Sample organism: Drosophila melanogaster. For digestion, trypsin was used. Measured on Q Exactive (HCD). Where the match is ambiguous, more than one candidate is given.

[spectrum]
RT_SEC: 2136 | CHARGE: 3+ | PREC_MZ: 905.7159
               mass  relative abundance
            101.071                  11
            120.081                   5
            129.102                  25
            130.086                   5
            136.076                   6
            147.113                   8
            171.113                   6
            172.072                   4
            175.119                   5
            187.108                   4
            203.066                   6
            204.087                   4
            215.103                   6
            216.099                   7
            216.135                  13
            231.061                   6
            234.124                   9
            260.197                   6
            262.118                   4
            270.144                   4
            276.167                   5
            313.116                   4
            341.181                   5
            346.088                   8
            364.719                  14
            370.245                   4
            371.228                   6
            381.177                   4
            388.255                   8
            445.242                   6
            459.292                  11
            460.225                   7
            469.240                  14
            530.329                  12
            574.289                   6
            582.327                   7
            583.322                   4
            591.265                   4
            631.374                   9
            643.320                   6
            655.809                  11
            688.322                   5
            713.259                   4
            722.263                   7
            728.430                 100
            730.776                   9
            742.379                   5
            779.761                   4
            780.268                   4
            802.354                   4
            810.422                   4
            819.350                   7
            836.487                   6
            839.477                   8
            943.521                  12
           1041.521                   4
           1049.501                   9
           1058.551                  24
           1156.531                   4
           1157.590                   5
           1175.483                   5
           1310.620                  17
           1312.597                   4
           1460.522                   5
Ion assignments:
ion	m/z
y1	147.113
y2	260.197
y3	388.255
y4	459.292
y5	530.329
y6	631.374
y7	728.430
y7²⁺	364.719
y9	943.521
y10	1058.551
b2	216.135
b4	445.242
b5	574.289
b6	688.322
b13²⁺	779.761
y1-H2O	129.102
y1-NH3	130.086
y3-H2O	370.245
y3-NH3	371.228
y10-NH3	1041.521
b13-H3PO4	1460.522
b13-H3PO4²⁺	730.776
internal-DV-CO	187.108
internal-DS	203.066
internal-DV	215.103
internal-SQ	216.099
internal-DD	231.061
internal-PTA	270.144
internal-PTAA	341.181
internal-DDD	346.088
internal-PTAAQ	469.240
internal-PTAAQL	582.327
immonium Q	101.071
b13²⁺ M+1	780.268
Rank 1: SKTQENNS(+79.97)DEDDDVDSQPTAAQLK 90%
Theoretical neutral mass: 2714.1192 Da
Precursor mass error: +2.4 ppm
Matched intensity: 68%
Protein match: IP09724p (Dmel\CG15877, Q9W019)
Position in protein: 112-135
Protein's organism: Drosophila melanogaster
Precursor neutral mass: 2714.126 Da
Order taken from the database: S1-K2, T3-Q4, N7-D13, S16-Q17